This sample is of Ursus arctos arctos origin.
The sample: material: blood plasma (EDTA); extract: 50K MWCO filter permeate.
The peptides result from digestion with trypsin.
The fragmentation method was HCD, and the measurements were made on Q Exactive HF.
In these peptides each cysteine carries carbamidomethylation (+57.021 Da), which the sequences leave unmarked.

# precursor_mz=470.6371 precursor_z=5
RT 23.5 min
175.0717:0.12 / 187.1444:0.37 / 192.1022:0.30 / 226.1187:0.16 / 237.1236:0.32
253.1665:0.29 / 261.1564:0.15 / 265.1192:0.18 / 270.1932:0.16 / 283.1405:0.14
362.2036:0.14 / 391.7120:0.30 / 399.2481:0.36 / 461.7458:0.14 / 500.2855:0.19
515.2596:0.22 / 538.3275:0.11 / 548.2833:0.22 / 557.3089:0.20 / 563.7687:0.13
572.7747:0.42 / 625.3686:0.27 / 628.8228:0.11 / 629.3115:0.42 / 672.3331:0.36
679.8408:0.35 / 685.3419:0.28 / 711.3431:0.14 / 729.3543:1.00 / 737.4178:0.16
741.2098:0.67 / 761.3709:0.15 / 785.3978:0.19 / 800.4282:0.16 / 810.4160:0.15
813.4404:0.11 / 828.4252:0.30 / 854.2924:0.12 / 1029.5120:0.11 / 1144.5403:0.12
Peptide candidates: {"LRTEGDGVYTLN(+0.98)SEKHWTNK": 0.99}
Mods: deamidation on N12; Formula: C102H157N29O35; Precursor mass error: +4.0 ppm; Bonds covered: 15 of 19; Observed mass: 2348.149 Da; Stretches of unproven order: L1-R2, T3-E4, S13-E14, N19-K20
Fragment ions: {"b7": 729.3543, "y10²⁺": 629.3115, "y9²⁺": 572.7747, "b6": 672.3331, "y11²⁺": 679.8408, "internal YT-CO": 237.1236, "b8": 828.4252, "b2-NH3": 253.1665, "y5": 685.3419, "y8²⁺": 515.2596, "y4": 548.2833, "b5": 557.3089, "b4": 500.2855, "internal YT": 265.1192, "a8": 800.4282, "b2": 270.1932, "y2": 261.1564, "b8-H2O": 810.4160, "y12²⁺": 761.3709, "y3": 362.2036, "b7-H2O": 711.3431, "y9-H2O²⁺": 563.7687, "y9": 1144.5403, "y6": 813.4404, "y8": 1029.5120}